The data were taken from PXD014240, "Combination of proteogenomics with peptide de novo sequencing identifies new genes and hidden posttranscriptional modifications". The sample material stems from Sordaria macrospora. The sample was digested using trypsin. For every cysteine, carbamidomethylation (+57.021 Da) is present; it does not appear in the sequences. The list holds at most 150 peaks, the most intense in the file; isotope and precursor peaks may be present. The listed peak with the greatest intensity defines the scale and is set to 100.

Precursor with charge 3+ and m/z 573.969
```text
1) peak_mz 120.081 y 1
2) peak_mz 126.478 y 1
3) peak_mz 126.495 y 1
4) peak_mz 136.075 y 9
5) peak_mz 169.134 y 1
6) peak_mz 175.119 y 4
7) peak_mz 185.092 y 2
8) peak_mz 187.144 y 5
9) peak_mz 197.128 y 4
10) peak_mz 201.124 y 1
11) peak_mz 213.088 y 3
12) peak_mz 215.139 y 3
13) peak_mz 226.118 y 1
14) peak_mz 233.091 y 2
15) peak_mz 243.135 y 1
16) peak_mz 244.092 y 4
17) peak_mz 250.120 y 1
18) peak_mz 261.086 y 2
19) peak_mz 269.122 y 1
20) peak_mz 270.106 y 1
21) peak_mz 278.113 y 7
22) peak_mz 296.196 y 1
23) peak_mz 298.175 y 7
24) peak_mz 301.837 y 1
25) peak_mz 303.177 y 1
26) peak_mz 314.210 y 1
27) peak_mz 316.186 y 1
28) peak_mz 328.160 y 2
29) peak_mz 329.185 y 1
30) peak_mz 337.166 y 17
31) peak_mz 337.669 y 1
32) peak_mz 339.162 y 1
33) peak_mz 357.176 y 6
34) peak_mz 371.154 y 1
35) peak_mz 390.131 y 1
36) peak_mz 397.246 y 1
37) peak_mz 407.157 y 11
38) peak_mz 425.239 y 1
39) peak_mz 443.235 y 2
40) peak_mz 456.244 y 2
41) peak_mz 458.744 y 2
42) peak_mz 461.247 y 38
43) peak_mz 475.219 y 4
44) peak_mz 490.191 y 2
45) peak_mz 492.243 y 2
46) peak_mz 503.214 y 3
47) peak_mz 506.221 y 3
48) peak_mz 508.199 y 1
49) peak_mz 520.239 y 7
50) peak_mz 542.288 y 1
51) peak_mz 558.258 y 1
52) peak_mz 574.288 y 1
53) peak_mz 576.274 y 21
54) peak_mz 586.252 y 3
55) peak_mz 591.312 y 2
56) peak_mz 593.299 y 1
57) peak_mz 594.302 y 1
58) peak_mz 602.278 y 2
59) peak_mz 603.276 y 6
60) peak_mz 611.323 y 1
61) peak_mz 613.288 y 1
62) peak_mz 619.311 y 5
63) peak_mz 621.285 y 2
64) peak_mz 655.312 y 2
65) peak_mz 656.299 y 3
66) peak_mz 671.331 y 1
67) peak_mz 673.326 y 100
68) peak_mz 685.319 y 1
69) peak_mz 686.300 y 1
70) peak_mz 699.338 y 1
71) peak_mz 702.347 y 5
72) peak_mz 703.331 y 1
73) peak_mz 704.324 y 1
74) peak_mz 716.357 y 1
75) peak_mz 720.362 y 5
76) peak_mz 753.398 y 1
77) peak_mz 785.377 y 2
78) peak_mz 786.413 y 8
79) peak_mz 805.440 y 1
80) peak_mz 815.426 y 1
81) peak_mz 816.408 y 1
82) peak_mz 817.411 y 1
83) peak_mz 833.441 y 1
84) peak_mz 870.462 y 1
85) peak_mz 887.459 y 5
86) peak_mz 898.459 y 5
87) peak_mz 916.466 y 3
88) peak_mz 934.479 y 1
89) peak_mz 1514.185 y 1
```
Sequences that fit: {"YNEIVTLTLPDGTQR": "near certain"}
PTMs: none
Monoisotopic mass: 1718.8839 Da
Matched intensity: 85%
Order not shown by the fragments: Y1-N2, G12-T13
What each peak is:
175.119  y1
303.177  y2
461.247  y4
576.274  y5
673.326  y6
337.166  y6++
786.413  y7
887.459  y8
278.113  b2
407.157  b3
520.239  b4
619.311  b5
720.362  b6
833.441  b7
934.479  b8
443.235  y4-H2O
558.258  y5-H2O
655.312  y6-H2O
656.299  y6-NH3
328.160  y6-H2O++
542.288  y10-H2O++
261.086  b2-NH3
390.131  b3-NH3
503.214  b4-NH3
602.278  b5-NH3
702.347  b6-H2O
703.331  b6-NH3
815.426  b7-H2O
816.408  b7-NH3
250.120  a2
492.243  a4
591.312  a5
805.440  a7
185.092  internal-PD-CO
187.144  internal-TL-CO
197.128  internal-TL-H2O
201.124  internal-VT
213.088  internal-PD
215.139  internal-TL
243.135  internal-EI
244.092  internal-NE
296.196  internal-IVT-H2O
298.175  internal-TLT-H2O
314.210  internal-IVT
316.186  internal-TLT
357.176  internal-NEI
371.154  internal-PDGT
456.244  internal-NEIV
136.075  Y immonium
337.669  y6++ iso1
817.411  b7-NH3 iso1